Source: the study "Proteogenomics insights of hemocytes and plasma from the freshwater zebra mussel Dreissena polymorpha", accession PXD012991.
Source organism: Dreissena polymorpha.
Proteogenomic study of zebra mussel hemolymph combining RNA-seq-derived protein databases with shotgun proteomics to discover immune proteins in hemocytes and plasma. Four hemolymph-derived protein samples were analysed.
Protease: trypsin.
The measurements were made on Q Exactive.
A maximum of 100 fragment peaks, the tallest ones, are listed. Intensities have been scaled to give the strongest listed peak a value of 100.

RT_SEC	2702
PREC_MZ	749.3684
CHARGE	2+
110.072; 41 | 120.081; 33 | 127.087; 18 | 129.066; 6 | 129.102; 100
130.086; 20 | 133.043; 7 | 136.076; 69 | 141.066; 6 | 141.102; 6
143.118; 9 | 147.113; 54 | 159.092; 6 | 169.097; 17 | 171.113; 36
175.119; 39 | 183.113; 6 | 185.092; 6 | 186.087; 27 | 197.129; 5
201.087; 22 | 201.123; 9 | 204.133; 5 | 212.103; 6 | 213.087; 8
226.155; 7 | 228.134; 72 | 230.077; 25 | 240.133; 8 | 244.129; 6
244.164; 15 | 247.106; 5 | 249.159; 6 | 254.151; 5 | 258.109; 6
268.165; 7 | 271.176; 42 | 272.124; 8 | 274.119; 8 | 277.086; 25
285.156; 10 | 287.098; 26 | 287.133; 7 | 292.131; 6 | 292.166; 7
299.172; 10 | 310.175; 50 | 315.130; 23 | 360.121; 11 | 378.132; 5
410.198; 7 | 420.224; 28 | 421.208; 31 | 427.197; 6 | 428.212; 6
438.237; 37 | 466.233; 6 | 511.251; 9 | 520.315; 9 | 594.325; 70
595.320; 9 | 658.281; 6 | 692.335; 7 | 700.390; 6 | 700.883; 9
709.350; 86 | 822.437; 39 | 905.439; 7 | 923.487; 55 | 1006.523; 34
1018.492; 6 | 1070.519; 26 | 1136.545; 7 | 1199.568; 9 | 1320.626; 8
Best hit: IGGAEM[Oxidation]TIDGVQYK
Posterior probability: 99%
Modified residues: oxidation on M6 | Formula: C64H104N16O23S | Calculated monoisotopic mass: 1496.7181 Da | Error: +2.8 ppm | Share of listed intensity explained: 71% | Backbone bonds with an ion: 11 of 13 | Protein: Aldose 1-epimerase (DPMN_086920, A0A9D4KT75) | Residues: 84-97 | Organism: Dreissena polymorpha | Order not shown by the fragments: I1-G2, G10-V11
Annotation: 129.07 (internal GA); 129.10 (y1-H2O); 130.09 (y1-NH3); 136.08 (imm Y); 143.12 (a2); 147.11 (y1); 171.11 (b2); 186.09 (internal GGA); 201.09 (internal AE); 228.13 (b3); 258.11 (internal GAE); 271.18 (a4); 272.12 (internal DGV); 277.09 (internal EM[Oxidation]); 285.16 (internal GVQ); 292.13 (internal QY); 292.17 (y2-H2O); 299.17 (b4); 310.18 (y2); 315.13 (internal GGAE); 360.12 (internal EM[Oxidation]T-H2O); 378.13 (internal EM[Oxidation]T); 410.20 (b5-H2O); 420.22 (y3-H2O); 421.21 (y3-NH3); 428.21 (b5); 438.24 (y3); 511.25 (b6-CH4SO); 594.33 (y5); 658.28 (b7-H2O); 709.35 (y6); 822.44 (y7); 923.49 (y8); 1006.52 (y9-CH4SO); 1070.52 (y9); 1199.57 (y10)